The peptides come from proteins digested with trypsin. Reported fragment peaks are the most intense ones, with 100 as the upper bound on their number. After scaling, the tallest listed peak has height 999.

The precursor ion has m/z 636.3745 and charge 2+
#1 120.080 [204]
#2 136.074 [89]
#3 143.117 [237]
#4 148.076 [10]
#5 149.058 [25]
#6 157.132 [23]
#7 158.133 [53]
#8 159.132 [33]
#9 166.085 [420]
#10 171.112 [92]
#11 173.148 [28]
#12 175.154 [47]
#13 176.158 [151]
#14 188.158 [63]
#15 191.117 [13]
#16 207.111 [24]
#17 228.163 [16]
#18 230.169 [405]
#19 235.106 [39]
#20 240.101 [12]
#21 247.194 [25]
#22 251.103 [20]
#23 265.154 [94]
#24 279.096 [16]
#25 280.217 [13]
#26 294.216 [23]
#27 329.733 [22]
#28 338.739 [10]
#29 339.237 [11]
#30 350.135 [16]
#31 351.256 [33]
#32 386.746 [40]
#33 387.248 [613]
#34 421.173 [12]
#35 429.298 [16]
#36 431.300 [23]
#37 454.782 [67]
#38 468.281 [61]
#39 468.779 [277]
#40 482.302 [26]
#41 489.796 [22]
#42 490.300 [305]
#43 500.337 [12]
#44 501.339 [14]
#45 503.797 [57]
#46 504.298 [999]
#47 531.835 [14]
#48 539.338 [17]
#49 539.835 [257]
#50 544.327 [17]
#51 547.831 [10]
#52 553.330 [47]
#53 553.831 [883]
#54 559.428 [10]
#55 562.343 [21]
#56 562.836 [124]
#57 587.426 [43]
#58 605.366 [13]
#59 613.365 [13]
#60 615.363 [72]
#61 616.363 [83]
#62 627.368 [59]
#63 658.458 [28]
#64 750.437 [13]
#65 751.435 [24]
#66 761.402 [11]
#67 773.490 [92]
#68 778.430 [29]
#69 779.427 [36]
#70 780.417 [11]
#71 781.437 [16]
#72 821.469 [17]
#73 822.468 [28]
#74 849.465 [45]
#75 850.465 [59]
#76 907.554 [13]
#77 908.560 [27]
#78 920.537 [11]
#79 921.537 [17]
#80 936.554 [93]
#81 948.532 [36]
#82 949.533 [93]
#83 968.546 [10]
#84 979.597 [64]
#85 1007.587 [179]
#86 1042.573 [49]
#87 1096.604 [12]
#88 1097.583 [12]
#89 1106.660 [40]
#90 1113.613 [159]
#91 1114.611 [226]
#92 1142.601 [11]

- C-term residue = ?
  Phenylalanine (F).

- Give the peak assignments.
  y1 +F = 166.085 | y2 +V = 265.154 | b1 +(+229.16)-K(+229.16) = 587.426 | b2 +A = 658.458 | b3 +D = 773.490 | b4 +Y = 936.554 | b4++ = 468.779 | b5 +A = 1007.587 | b5++ = 504.298 | b6 +V = 1106.660 | b6++ = 553.831 | y1-H2O = 148.076 | a1 = 559.428 | a4 = 908.560 | a5 = 979.597 | p-H2O++ = 627.368 | internal AV-CO = 143.117 | internal AV = 171.112 | internal YA-CO = 207.111 | internal YA = 235.106 | internal DY-CO = 251.103 | internal DY = 279.096 | internal ADY = 350.135 | internal ADYA = 421.173 | immonium F = 120.080 | immonium Y = 136.074 | whole tag = 230.169

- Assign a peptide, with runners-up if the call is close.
    (+229.16)-K(+229.16)ADYAVF, secure, 98%

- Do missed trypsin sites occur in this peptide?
  1 missed, following K1.